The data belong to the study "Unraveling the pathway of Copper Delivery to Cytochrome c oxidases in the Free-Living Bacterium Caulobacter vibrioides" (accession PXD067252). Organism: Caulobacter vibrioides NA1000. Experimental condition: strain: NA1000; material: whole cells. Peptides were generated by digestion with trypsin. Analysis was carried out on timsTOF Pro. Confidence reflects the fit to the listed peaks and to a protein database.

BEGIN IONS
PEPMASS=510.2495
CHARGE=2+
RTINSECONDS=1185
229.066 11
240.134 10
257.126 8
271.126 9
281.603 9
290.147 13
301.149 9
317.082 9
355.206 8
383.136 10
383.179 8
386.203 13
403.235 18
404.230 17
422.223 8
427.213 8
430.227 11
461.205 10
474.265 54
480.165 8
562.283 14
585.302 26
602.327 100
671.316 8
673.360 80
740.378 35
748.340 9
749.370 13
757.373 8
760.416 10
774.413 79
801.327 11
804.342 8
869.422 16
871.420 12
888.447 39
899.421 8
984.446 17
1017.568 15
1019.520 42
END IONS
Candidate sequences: {"MNTAQALDR": 0.99}
Theoretical neutral mass: 1018.4866 Da
Mass error: -2.1 ppm
Cleavages seen: 7 of 8
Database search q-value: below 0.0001
Source protein: TonB-dependent outer membrane receptor (CCNA_02792, A0A0H3CBJ1)
Species: Caulobacter vibrioides
Observed mass: 1018.484 Da
Interpreted peaks: b_2-NH3 229.066, y_2 290.147, internal TAQ 301.149, y_3-NH3 386.203, y_3 403.235, y_4 474.265, y_5-NH3 585.302, y_5 602.327, y_6 673.360, y_7-NH3 757.373, y_7 774.413, y_8-NH3 871.420, y_8 888.447